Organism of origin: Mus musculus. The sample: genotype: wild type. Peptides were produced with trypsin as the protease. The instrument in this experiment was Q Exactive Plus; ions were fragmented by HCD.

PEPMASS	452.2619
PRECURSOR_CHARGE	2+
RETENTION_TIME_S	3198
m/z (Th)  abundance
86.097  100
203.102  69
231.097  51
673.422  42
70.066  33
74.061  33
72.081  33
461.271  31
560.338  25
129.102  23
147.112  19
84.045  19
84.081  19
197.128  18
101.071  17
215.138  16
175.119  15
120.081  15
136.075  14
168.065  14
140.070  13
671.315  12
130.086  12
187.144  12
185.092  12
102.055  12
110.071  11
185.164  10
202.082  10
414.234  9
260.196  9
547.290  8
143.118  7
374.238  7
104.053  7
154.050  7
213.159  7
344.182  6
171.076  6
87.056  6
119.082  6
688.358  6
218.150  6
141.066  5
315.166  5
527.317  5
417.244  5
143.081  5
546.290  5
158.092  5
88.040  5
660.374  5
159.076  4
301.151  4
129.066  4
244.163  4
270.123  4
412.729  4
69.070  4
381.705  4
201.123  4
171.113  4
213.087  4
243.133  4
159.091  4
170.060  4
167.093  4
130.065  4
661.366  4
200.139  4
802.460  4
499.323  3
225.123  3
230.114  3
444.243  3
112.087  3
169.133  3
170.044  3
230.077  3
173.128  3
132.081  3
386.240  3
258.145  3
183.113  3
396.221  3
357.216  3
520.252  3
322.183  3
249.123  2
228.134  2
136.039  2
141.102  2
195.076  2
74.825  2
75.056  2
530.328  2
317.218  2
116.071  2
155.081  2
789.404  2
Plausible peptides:
#1 TQ[Deamidated]LVSNLK - near certain, 99%
PTMs: deamidation on Q2; Molecular formula: C39H70N10O14; Theoretical neutral mass: 902.5073 Da; Error: +2.2 ppm; Explained intensity: 57%; Bond coverage: 7 of 7; Protein match: Aspartate aminotransferase, mitochondrial (Got2, P05202); Protein positions: 356-363; Organism: Mus musculus; Measured neutral mass: 902.509 Da; Stretches of unproven order: none
Ions assigned: {"86.097": "imm(L/I)", "203.102": "a2", "231.097": "b2", "673.422": "y6", "74.061": "a1", "72.081": "imm(V)", "461.271": "y4", "560.338": "y5", "129.102": "y1-H2O", "147.112": "y1", "84.081": "imm(K-NH3)", "215.138": "internal Q[Deamidated]L-CO", "130.086": "y1-NH3", "185.164": "internal LV-CO", "202.082": "internal SN", "414.234": "internal LVSN", "260.196": "y2", "374.238": "y3", "213.159": "internal LV", "344.182": "b3", "87.056": "imm(N)", "315.166": "internal SNL", "301.151": "internal VSN", "213.087": "b2-H2O", "243.133": "internal Q[Deamidated]L", "200.139": "internal NL-CO", "802.460": "y7", "444.243": "y4-NH3", "357.216": "y3-NH3", "228.134": "internal NL"}